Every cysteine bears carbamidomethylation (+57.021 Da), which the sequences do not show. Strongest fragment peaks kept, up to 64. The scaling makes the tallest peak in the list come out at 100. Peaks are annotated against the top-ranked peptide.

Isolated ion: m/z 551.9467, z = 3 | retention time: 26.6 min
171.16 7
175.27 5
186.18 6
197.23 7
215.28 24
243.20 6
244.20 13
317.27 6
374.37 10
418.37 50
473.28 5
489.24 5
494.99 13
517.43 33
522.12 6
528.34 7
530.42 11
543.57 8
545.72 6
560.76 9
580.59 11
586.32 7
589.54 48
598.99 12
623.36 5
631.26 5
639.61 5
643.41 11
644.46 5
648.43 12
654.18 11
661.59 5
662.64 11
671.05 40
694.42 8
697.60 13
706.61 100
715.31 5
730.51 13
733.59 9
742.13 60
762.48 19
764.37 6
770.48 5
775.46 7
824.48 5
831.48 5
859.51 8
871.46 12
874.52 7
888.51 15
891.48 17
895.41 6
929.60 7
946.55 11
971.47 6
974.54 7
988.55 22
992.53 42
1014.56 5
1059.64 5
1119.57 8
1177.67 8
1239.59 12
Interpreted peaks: 175.27 is y1; 215.28 is a2; 243.20 is b2; 317.27 is y3; 418.37 is y4; 494.99 is b9-H2O²⁺; 517.43 is y5; 580.59 is y11-H2O²⁺; 589.54 is y11²⁺; 648.43 is y6; 671.05 is y12²⁺; 697.60 is y13-H2O²⁺; 706.61 is y13²⁺; 762.48 is y7; 891.48 is y8; 974.54 is y9-H2O; 988.55 is b9-H2O; 992.53 is y9; 1119.57 is b10-H2O; 1177.67 is y11
Call: EIAYGKTENMVTAAR - 0.99
Modifications: none
Molecular formula: C70H116N20O24S
Share of listed intensity explained: 55%
Bonds covered: 11 of 14
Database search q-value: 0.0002
Measured neutral mass: 1652.818 Da
Order not fixed by the main ion series: E1-I2, G5-K6

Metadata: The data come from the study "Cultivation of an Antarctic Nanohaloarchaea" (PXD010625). The enzyme used for digestion was trypsin. Acquisition was done on Orbitrap Fusion Lumos. Fragment tolerance: 0.5 m/z.